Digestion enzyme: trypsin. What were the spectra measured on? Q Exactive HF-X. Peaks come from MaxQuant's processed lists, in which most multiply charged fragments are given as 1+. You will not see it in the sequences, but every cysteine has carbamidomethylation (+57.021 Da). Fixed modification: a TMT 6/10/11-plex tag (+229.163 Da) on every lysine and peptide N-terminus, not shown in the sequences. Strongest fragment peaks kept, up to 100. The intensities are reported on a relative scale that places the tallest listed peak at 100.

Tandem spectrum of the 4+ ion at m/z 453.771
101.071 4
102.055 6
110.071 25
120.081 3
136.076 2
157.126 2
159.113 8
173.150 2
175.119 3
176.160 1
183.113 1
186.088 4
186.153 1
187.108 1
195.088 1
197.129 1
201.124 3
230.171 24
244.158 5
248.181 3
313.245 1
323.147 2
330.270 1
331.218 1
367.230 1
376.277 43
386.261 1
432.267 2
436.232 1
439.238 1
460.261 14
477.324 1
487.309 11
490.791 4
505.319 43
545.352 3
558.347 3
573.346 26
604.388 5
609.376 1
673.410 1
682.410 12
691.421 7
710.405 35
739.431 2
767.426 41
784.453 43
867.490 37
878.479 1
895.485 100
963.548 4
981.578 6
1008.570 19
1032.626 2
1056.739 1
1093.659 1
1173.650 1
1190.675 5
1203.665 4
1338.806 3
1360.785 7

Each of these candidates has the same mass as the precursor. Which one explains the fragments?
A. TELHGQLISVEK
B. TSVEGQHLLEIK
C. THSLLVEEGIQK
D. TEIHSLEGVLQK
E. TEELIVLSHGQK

Option A: TELHGQLISVEK. Series b and y, matched ions: 11 for A, 2 for B, 2 for C, 5 for D and 3 for E.

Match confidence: 99%
Peak identities:
101.071 → immonium Q
102.055 → immonium E
110.071 → immonium H
159.113 → internal SV-CO
183.113 → internal IS-H2O
186.088 → internal GQ
187.108 → internal SV
195.088 → internal HG
201.124 → internal IS
230.171 → cleaved tag
244.158 → y2-H2O²⁺
323.147 → internal HGQ
331.218 → b1
376.277 → y1
432.267 → a2
436.232 → internal LHGQ
439.238 → b6-H2O²⁺
460.261 → b2
487.309 → y2-H2O
505.319 → y2
545.352 → a3
573.346 → b3
604.388 → y3
673.410 → y4-H2O
682.410 → a4
691.421 → y4
710.405 → b4
739.431 → a5
767.426 → b5
867.490 → a6
895.485 → b6
1008.570 → b7
1190.675 → b9-H2O